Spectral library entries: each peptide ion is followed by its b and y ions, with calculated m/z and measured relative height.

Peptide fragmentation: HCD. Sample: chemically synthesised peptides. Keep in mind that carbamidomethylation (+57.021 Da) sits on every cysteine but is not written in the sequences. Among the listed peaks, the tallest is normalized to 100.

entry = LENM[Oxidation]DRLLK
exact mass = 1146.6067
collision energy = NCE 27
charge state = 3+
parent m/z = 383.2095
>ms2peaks
147.113  40 y1
243.134  20 b2
260.197  12 y2
265.195  3 y4++
322.708  2 y5++
373.281  4 y3
388.174  7 b6++
396.226  8 y6++
453.247  88 y7++
501.258  2 b8++
517.769  100 y8++
529.382  16 y4
644.409  13 y5
775.340  9 b6
791.444  6 y6
888.424  17 b7
$$$$

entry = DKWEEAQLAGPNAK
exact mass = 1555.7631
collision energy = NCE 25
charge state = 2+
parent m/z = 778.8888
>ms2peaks
147.113  10 y1
218.150  10 y2
244.129  56 b2
332.193  3 y3
429.246  29 y4
430.208  40 b3
486.267  100 y5
557.304  64 y6
559.251  29 b4
657.328  16 y12++
670.388  41 y7
688.294  26 b5
705.836  9 b13++
721.375  40 y13++
759.331  20 b6
798.447  34 y8
869.484  53 y9
887.389  17 b7
998.527  49 y10
1000.473  22 b8
1071.510  33 b9
1127.569  60 y11
1225.585  1 b11
1313.648  65 y12
1339.628  4 b12
1410.665  5 b13
$$$$

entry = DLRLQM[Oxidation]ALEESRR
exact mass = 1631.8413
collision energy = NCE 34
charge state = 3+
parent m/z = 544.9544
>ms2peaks
175.119  100 y1
209.630  45 y3++
229.118  15 b2
274.151  36 y4++
313.685  9 b5++
338.672  6 y5++
385.219  9 b3
387.202  21 b6++
395.214  9 y6++
418.252  9 y3
422.721  9 b7++
430.733  9 y7++
498.303  3 b4
547.295  9 y4
568.280  6 y9++
624.822  9 y10++
626.362  12 b5
676.337  9 y5
702.872  36 y11++
729.872  6 b12++
773.397  6 b6
789.421  3 y6
844.435  9 b7
$$$$

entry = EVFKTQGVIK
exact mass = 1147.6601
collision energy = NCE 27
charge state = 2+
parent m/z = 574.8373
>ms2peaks
147.113  40 y1
229.118  39 b2
260.197  35 y2
376.187  6 b3
387.248  9 y7++
416.287  10 y4
460.782  100 y8++
504.282  4 b4
510.316  23 y9++
544.345  12 y5
605.329  3 b5
645.393  81 y6
733.388  2 b6
773.488  53 y7
790.409  7 b7
889.478  25 b8
920.556  88 y8
1002.562  17 b9
1019.625  2 y9
$$$$